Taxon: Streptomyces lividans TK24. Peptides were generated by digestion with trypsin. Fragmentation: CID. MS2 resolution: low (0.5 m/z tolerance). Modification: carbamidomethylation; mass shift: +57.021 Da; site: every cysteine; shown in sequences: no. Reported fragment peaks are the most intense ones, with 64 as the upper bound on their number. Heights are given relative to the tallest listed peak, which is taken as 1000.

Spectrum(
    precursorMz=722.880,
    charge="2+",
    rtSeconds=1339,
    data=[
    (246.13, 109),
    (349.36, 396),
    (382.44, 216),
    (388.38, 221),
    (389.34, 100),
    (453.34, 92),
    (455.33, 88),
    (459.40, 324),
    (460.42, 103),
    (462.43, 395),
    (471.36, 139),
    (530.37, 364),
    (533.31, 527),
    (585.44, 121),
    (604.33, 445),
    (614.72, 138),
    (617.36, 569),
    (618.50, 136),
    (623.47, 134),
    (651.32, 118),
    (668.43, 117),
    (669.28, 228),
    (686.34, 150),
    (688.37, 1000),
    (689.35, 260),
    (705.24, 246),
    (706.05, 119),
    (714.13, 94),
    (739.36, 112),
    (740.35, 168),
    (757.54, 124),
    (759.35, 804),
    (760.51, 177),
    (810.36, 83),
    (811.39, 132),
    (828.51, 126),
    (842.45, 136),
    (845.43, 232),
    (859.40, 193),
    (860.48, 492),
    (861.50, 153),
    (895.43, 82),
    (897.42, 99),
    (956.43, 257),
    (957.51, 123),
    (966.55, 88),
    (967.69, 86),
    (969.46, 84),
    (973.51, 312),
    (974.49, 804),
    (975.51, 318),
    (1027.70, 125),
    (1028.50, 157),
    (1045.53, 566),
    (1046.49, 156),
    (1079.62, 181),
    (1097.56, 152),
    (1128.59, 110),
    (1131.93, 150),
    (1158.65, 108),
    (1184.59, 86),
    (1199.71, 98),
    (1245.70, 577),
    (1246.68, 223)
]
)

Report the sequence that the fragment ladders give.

The precursor m/z of 722.880 at charge 2+ translates to a neutral mass of 1443.745 Da.

y series, read from the C-terminus, beginning at water plus a proton (19.018):
y2 246.13: +227.11 = possibly A + R, or K/Q + V, or L/I + N
y4 388.38: +142.25 = a gap consistent with A + A
y5 459.40: +71.02 = A
y6 530.37: +70.97 = A
y7 617.36: +86.99 = S
y8 688.37: +71.01 = A
y9 759.35: +70.98 = A
y10 860.48: +101.13 = T
y11 974.49: +114.01 = N
y12 1045.53: +71.04 = A
y13 1158.65: +113.12 = L/I
y14 1245.70: +87.05 = S
Gap between the last y ion and the whole peptide (MH+): 199.05 = possibly A + K/Q

b series from the N-terminal end, starting value H+ (1.007):
b? 471.36: +470.35 = an open gap
b? 585.44: +114.08 = N
b? 686.34: +100.90 = T
b? 757.54: +71.20 = A
b? 828.51: +70.97 = A
b? 1128.59: +300.08 = possibly H + Y, or N + W
b? 1199.71: +71.12 = A
From the last b ion up to MH+ less water: 227.03 = possibly A + R, or K/Q + V, or L/I + N

b 1128.59 plus y 388.38 differs from the neutral mass plus two protons by 71.21 = A

What the steps support is {199.05}SLANTAASAAAA{227.11}; they leave the rest open. I and L are not distinguished.

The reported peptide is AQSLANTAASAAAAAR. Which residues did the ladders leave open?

199.05 = AQ (calculated 199.096)
227.11 = AR (calculated 227.138)
Calculated mass 1443.743 Da; observed 1443.745 Da.

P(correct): 0.99
Identified fragments:
246.13 → y2
388.38 → y4
453.34 → b5-H2O
459.40 → y5
460.42 → y5 isotope
471.36 → b5
530.37 → y6
585.44 → b6
617.36 → y7
618.50 → y7 isotope
623.47 → y14++
668.43 → b7-H2O
669.28 → b7-NH3
686.34 → b7
688.37 → y8
689.35 → y8 isotope
714.13 → p-H2O++
739.36 → b8-H2O
740.35 → b8-NH3
757.54 → b8
759.35 → y9
760.51 → y9 isotope
810.36 → b9-H2O
811.39 → b9-NH3
828.51 → b9
842.45 → y10-H2O
860.48 → y10
861.50 → y10 isotope
897.42 → b10-H2O
969.46 → b11-NH3
974.49 → y11
975.51 → y11 isotope
1028.50 → y12-NH3
1045.53 → y12
1046.49 → y12 isotope
1128.59 → b13
1158.65 → y13
1199.71 → b14
1245.70 → y14
1246.68 → y14 isotope